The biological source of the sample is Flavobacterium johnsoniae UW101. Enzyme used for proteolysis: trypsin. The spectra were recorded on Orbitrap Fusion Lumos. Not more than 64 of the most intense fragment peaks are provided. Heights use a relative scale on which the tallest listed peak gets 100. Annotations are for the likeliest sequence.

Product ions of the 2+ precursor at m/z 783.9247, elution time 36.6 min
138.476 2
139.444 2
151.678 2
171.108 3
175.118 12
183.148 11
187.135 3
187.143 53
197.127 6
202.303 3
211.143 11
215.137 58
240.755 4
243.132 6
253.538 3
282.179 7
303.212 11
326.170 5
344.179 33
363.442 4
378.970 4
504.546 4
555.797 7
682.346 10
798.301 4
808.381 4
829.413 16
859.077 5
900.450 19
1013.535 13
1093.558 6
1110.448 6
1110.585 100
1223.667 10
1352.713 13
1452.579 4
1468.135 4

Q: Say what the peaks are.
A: 175.118: y1 | 183.148: int(LP-CO) | 187.143: a2 | 197.127: b2-H2O | 211.143: int(LP) | 215.137: b2 | 243.132: int(LE) | 282.179: int(PLA) | 303.212: y2 | 326.170: b3-H2O | 344.179: b3 | 555.797: y9++ | 682.346: y5 | 829.413: y6 | 900.450: y7 | 1013.535: y8 | 1093.558: y9-NH3 | 1110.585: y9 | 1223.667: y10 | 1352.713: y11

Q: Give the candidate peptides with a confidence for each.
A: TLELPLAFYSEKR
Posterior probability: 0.99

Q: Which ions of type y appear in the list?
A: y1, y2, y5, y6, y7, y8, y9, y10 and y11.